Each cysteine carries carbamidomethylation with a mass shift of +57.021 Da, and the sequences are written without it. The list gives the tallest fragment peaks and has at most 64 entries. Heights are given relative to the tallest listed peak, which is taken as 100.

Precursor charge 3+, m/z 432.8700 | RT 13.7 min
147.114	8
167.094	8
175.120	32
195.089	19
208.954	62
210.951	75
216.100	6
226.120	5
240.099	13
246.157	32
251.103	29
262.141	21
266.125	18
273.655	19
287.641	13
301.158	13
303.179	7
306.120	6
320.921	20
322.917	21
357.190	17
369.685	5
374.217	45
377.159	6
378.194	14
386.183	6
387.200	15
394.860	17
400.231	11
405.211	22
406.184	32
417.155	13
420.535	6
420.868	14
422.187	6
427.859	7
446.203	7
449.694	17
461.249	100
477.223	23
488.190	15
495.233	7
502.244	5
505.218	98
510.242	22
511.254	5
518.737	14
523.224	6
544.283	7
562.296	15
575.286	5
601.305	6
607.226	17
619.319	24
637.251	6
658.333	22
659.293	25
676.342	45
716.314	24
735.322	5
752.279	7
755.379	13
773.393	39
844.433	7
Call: EQGHAPGGTSQAR selected as M+1
ID confidence: 0.90
Cleavages seen: 9 of 12; Protein match: Insulin-like growth factor 2 mRNA-binding protein 2 (IGF2BP2, Q9Y6M1); Protein positions: 178-190; Organism: Homo sapiens; Neutral mass: 1295.588 Da (M+1 peak)
Explained peaks:
175.120	y1
246.157	y2
374.217	y3
461.249	y4
562.296	y5
619.319	y6
676.342	y7
773.393	y8
387.200	y8^2+
844.433	y9
523.224	b5
357.190	y3-NH3
544.283	y5-H2O
601.305	y6-H2O
301.158	y6-H2O^2+
658.333	y7-H2O
755.379	y8-H2O
378.194	y8-H2O^2+
240.099	b2-H2O
505.218	b5-H2O
659.293	b7-H2O
716.314	b8-H2O
495.233	a5
167.094	GH-CO internal
195.089	GH internal
216.100	SQ internal
226.120	APG internal
266.125	GHA internal

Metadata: Sample from Homo sapiens. The proteins underwent trypsin digestion. Fragmentation method: HCD.